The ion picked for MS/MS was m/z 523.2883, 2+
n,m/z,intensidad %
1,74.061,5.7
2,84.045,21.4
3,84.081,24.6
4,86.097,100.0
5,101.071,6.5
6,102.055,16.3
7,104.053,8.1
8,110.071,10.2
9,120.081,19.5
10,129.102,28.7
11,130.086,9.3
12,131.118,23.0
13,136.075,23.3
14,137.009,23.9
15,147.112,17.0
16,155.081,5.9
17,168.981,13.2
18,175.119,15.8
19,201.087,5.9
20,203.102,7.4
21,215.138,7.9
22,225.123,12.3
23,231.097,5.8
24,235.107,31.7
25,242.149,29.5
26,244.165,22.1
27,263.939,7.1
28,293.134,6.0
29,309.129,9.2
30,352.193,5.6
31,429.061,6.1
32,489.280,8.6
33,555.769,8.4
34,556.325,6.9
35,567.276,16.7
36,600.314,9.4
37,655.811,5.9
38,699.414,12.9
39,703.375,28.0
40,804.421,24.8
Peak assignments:
m/z 147.11: y1 +K
m/z 244.17: y2 +P
m/z 703.38: y6
m/z 352.19: y6^2+
m/z 804.42: y7 +T
m/z 242.15: b2 +LQ
m/z 129.10: y1-H2O
m/z 130.09: y1-NH3
m/z 225.12: b2-NH3
m/z 74.06: imm T
m/z 84.05: imm Q-NH3
m/z 84.08: imm K-NH3
m/z 86.10: imm L/I
m/z 101.07: imm Q
m/z 120.08: imm F
Interpretation: LQTPNTFPK, 99%
Modifications: none
Molecular formula: C48H76N12O14
Calculated monoisotopic mass: 1044.5604 Da
Mass error: +1.6 ppm

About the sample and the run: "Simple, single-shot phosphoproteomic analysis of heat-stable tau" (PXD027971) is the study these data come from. Organisms in this study: Macaca mulatta and Rattus norvegicus. Conditions of this sample: material: dorsolateral prefrontal cortex; time: 15.5 years of age; age group: young; extract: heat-stable fraction, total lysate (unenriched). Protease used: trypsin. Mass spectrometer: Q Exactive.